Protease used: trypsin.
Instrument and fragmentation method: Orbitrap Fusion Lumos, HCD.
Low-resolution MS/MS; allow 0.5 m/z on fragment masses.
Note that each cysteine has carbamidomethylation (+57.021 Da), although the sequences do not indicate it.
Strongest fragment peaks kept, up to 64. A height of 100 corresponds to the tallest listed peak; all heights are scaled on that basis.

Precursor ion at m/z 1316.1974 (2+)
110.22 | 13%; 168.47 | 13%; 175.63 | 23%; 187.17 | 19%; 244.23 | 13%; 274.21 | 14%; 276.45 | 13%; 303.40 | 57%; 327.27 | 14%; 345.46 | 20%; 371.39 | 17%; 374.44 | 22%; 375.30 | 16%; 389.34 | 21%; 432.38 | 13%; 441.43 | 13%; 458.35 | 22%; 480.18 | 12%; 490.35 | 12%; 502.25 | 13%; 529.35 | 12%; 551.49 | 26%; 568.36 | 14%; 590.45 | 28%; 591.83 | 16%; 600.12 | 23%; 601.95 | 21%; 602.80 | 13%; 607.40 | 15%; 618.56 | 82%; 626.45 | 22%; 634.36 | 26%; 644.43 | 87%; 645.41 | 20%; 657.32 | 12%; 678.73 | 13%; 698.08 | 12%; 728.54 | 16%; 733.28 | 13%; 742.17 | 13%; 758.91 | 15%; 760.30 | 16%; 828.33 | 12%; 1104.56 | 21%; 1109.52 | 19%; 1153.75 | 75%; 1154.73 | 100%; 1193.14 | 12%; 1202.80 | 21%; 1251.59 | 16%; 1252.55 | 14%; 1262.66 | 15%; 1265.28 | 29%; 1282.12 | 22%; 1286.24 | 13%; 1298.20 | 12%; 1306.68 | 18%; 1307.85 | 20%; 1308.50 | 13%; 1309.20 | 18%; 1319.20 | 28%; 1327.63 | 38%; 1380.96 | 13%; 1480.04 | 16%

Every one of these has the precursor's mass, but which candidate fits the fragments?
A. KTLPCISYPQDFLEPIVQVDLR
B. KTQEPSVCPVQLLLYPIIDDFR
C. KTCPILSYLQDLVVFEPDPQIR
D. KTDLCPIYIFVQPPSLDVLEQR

D, sequence KTDLCPIYIFVQPPSLDVLEQR. b and y ions matched to peaks: 3 for A, 1 for B, 4 for C and 13 for D.

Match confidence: very strong
Ion assignments: 303.40 y2, 327.27 b3-H2O, 345.46 b3, 432.38 y3, 441.43 b4-NH3, 458.35 b4, 590.45 a5, 618.56 b5, 626.45 y5-H2O, 644.43 y5, 645.41 y5 M+1, 828.33 b7 or b14-H2O(2+), 1104.56 b9, 1153.75 y10, 1251.59 b10, 1252.55 b10 M+1, 1380.96 y12